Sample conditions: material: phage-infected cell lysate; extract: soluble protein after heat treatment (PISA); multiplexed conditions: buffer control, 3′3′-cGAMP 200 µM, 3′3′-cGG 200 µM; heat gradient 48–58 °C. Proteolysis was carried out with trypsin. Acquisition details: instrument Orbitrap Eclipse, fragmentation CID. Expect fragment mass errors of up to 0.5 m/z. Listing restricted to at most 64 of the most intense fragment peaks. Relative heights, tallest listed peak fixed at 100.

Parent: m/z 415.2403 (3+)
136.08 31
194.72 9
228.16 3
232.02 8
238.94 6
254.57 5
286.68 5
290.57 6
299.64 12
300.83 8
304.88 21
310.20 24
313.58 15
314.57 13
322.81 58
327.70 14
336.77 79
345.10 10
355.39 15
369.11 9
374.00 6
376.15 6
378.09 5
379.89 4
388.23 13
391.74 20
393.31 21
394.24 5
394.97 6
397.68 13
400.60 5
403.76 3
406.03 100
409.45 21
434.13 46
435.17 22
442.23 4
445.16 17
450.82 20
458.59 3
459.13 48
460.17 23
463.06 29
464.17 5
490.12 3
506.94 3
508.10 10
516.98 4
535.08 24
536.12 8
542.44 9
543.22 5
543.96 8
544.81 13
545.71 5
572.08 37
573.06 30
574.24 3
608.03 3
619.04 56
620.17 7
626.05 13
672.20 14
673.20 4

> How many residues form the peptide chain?
Its length is 8 residues.

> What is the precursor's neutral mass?
Applying (m/z − 1.00728) × 3 yields 1242.699 Da.

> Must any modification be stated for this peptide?
Yes, modified as follows: a TMTpro tag on the N-terminus.

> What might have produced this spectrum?
[TMTpro]-ETHINLGR
Certainty: near certain

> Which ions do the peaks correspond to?
* 232.02 = y(2)
* 345.10 = y(3)
* 459.13 = y(4)
* 572.08 = y(5)
* 286.68 = y(5)++
* 355.39 = y(6)++
* 434.13 = b(1)
* 672.20 = b(3)
* 336.77 = b(3)++
* 393.31 = b(4)++
* 406.03 = y(7)++ or a(1)
* 535.08 = b(2) or b(7)++
* 409.45 = parent-H2O+++
* 673.20 = b(3) isotope

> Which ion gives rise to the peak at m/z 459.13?
m/z 459.13 is y(4): the last 4 residues (NLGR), charge 1+.

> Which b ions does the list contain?
b1, b3 and b4.

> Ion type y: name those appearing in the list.
y2, y3, y4, y5 and y6.

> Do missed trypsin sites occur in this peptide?
No missed sites.